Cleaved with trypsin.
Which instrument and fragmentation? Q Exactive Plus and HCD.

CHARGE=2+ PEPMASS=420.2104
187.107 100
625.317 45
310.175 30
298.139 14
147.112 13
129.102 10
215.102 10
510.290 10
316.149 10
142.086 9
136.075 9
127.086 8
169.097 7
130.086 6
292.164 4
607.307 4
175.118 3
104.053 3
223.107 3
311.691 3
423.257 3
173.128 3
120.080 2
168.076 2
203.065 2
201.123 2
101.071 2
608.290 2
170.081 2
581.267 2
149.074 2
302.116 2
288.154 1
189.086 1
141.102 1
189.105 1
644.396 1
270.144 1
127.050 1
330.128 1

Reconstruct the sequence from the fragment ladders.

Converting the precursor at m/z 420.2104 (2+) to neutral mass gives 838.406 Da.

In the y series, reading runs from the C-terminus and begins at water plus a proton (19.018):
y1 147.112: +128.094 = K
y2 310.175: +163.063 = Y
y3 423.257: +113.082 = L/I
y4 510.290: +87.033 = S
y5 625.317: +115.027 = D
Remainder from the last y ion to MH+: 214.10 = maybe D + V; order not shown

For the b series, read from the N-terminus and start from a proton (1.007):
b2 215.102: +214.095 = maybe D + V; order not shown
b3 330.128: +115.026 = D

So far the sequence reads {214.095}DSLYK, with masses in place of the unread parts. I and L are not distinguished.

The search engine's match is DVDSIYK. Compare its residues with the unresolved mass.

DV weighs 214.095, for the gap of 214.095.
Peptide mass: 838.407 Da (calculated).

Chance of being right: 99%
Peak annotations: 129.102 y(1)-H2O, 130.086 y(1)-NH3, 136.075 immonium Y, 147.112 y(1), 173.128 int. SI-CO, 187.107 a(2), 201.123 int. SI, 203.065 int. DS, 215.102 b(2), 292.164 y(2)-H2O, 298.139 int. DSI-H2O, 310.175 y(2), 316.149 int. DSI, 330.128 b(3), 423.257 y(3), 510.290 y(4), 607.307 y(5)-H2O, 608.290 y(5)-NH3, 625.317 y(5)